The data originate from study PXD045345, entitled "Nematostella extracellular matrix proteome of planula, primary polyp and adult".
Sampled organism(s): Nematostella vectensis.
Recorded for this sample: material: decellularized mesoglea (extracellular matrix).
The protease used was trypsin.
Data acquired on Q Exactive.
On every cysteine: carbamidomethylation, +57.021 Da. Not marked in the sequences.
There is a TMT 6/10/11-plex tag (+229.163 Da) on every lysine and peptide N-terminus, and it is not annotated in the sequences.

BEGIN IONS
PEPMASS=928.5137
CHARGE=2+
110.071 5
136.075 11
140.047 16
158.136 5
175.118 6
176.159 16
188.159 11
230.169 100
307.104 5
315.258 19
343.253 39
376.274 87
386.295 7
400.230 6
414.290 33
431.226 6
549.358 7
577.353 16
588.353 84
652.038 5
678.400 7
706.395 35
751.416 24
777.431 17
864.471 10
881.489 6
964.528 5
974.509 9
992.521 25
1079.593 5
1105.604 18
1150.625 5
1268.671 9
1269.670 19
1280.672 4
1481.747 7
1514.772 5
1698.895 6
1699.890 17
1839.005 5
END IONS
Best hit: LAYEASQLYPDK
Estimated probability: 0.99
Alternative assignments: none
Modified residues: only the fixed ones
Elemental formula: C80[13C]8H136N16[15N]2O25
Error: -0.2 ppm
Matched intensity: 79%
Bond coverage: 10 of 11
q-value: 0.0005
Protein match: Acetylserotonin O-methyltransferase (NEMVEDRAFT_v1g179511, A7RLU9)
Residues: 195-206
Neutral mass: 1855.013 Da
Peaks accounted for:
230.169: tag ion
376.274: y1
588.353: y3
343.253: b1
706.395: b4
414.290: b2
992.521: b7
751.416: y4
315.258: a1
1105.604: b8
777.431: b5
577.353: b3
136.075: immonium Y
864.471: b6
974.509: b7-H2O
1268.671: b9
386.295: a2
678.400: a4
549.358: a3
1079.593: y7
964.528: a7
1150.625: y8